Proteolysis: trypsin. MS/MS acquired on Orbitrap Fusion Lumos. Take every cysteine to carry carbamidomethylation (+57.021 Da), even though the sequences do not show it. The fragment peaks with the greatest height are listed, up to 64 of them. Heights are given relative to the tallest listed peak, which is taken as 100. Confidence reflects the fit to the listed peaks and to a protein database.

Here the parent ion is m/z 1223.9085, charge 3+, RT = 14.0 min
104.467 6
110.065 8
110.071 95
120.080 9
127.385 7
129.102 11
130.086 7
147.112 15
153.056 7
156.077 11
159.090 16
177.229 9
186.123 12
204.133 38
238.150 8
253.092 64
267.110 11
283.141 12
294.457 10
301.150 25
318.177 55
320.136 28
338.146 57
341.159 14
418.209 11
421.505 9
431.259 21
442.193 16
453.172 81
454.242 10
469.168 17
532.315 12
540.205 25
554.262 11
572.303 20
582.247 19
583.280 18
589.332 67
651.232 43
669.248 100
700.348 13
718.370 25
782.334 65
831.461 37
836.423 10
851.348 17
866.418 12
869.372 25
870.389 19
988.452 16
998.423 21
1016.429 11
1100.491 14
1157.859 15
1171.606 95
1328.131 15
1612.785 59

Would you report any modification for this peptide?
No, none.

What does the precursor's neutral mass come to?
Applying (m/z − 1.00728) × 3 yields 3668.704 Da.

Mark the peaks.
{"y1 +K": 147.112, "y2 +G": 204.133, "y3 +N": 318.177, "y4 +L": 431.259, "y5 +T": 532.315, "y6 +G": 589.332, "y7 +E": 718.370, "y8 +L": 831.461, "y11 +PGW": 1171.606, "y15": 1612.785, "b3 +AEH": 338.146, "b4 +D": 453.172, "b5 +S": 540.205, "b6 +E": 669.248, "b7 +L": 782.334, "b8 +S": 869.372, "b9 +F": 1016.429, "y1-H2O": 129.102, "y1-NH3": 130.086, "y2-H2O": 186.123, "y3-NH3": 301.150, "y6-NH3": 572.303, "y16-H2O++": 866.418, "b3-H2O": 320.136, "b6-H2O": 651.232, "b8-H2O": 851.348, "b9-H2O": 998.423, "HD internal": 253.092, "EH internal": 267.110, "PGW internal": 341.159, "PSQE internal": 442.193, "PGWL internal": 454.242, "EHDS internal": 469.168, "Imm-H": 110.071, "Imm-F": 120.080, "Imm-W": 159.090}

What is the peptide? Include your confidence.
AEHDSELSFTAGTVFDNVHPSQEPGWLEGTLNGK
ID confidence: 99%
Other possibilities: none found

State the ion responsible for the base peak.
Ion b6 is the peak at m/z 669.248: the first 6 residues (AEHDSE), charge 1+.

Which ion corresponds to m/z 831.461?
m/z 831.461 is due to y8, that is, the last 8 residues (LEGTLNGK), charge 1+.

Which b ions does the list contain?
b3, b4, b5, b6, b7, b8 and b9.